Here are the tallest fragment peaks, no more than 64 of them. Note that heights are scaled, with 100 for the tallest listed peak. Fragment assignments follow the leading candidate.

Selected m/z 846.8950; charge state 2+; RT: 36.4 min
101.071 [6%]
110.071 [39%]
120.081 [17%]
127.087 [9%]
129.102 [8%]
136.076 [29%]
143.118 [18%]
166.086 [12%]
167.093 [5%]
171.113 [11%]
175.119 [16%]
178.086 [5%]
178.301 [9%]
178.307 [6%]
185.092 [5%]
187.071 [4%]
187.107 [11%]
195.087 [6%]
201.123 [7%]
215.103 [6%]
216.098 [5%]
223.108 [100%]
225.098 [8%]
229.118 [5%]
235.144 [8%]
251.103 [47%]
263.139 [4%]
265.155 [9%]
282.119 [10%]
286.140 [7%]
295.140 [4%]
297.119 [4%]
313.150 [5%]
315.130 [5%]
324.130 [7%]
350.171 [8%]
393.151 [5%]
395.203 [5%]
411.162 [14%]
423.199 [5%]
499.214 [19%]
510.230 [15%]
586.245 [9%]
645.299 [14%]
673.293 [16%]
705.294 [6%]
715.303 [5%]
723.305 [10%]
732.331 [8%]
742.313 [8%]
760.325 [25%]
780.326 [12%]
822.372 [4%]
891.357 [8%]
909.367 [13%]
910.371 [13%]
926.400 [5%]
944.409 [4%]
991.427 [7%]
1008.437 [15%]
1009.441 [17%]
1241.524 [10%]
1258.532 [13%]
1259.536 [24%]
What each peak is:
- 166.086: y1
- 265.155: y2
- 251.103: b2
- 350.171: b3
- 673.293: b6
- 760.325: b7
- 944.409: b9
- 1258.532: b12
- 742.313: b7-H2O
- 926.400: b9-H2O
- 223.108: a2
- 645.299: a6
- 732.331: a7
- 143.118: internal VA-CO
- 167.093: internal GH-CO
- 171.113: internal VA
- 185.092: internal SP
- 187.071: internal EG
- 187.107: internal DV-CO
- 195.087: internal GH
- 201.123: internal VE-CO
- 215.103: internal DV
- 216.098: internal SQ
- 225.098: internal HS
- 229.118: internal VE
- 235.144: internal YV-CO
- 263.139: internal YV
- 282.119: internal GHS
- 286.140: internal VEG
- 295.140: internal PSQ-H2O
- 313.150: internal PSQ
- 315.130: internal QAD
- 324.130: internal EGH
- 411.162: internal EGHS
- 423.199: internal VEGH
- 499.214: internal PSQAD
- 101.071: Q immonium
- 110.071: H immonium
- 120.081: F immonium
- 136.076: Y immonium
Potential peptides:
  SYVEGHSPSQADVAVF	99%
Elemental formula: C75H109N19O26
Monoisotopic mass: 1691.7791 Da
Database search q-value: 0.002
From protein: Elongation factor 1-beta (O3P69_002628, A0AAW0UM69)
Protein's organism: Scylla paramamosain
Specificity: one end was not made by the enzyme
Residues the ladder does not order: S1-Y2, E4-H6, P8-S9, Q10-D12, V13-A14

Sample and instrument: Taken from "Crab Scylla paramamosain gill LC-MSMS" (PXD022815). Species: Scylla paramamosain. Enzymatic digestion was performed using trypsin. MS/MS on Orbitrap Fusion Lumos, fragmentation by HCD.